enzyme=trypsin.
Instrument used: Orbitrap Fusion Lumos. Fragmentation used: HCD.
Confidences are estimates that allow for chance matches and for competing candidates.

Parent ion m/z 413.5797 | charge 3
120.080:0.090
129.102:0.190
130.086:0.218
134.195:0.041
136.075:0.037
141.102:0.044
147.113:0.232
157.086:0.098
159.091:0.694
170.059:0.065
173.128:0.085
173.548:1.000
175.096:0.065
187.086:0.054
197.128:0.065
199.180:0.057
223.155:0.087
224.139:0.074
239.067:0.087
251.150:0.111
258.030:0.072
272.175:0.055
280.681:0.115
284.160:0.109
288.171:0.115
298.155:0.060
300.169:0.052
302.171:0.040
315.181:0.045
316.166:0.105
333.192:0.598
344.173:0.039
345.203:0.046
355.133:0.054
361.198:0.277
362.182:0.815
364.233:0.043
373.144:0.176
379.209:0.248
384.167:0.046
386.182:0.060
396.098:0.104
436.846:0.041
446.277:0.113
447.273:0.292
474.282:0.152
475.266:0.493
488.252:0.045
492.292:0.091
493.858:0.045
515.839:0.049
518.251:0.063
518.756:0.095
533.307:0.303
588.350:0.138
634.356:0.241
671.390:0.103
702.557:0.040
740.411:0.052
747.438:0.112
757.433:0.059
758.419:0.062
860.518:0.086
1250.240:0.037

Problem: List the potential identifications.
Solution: QLHLLTSLWK (firm)

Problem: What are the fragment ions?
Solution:
| m/z | ion |
|---|---|
| 129.102 | y1-H2O |
| 130.086 | y1-NH3 |
| 147.113 | y1 |
| 159.091 | immonium W |
| 223.155 | internal-LH-CO |
| 224.139 | b2-H2O |
| 251.150 | internal-LH |
| 272.175 | internal-LW-CO |
| 284.160 | internal-LTS-H2O |
| 300.169 | internal-LW |
| 302.171 | internal-LTS |
| 315.181 | y2-H2O |
| 316.166 | y2-NH3 |
| 333.192 | y2 |
| 345.203 | b6-NH3(2+) |
| 361.198 | b3-H2O |
| 362.182 | b3-NH3 |
| 364.233 | internal-LHL |
| 379.209 | b3 |
| 446.277 | y3 |
| 474.282 | b4-H2O |
| 475.266 | b4-NH3 |
| 488.252 | internal-TSLW |
| 492.292 | b4 |
| 533.307 | y4 |
| 588.350 | b5-NH3 |
| 634.356 | y5 |
| 747.438 | y6 |
| 860.518 | y7 |

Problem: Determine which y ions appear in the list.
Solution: y1, y2, y3, y4, y5, y6 and y7.

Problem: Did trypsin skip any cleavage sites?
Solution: Zero missed sites.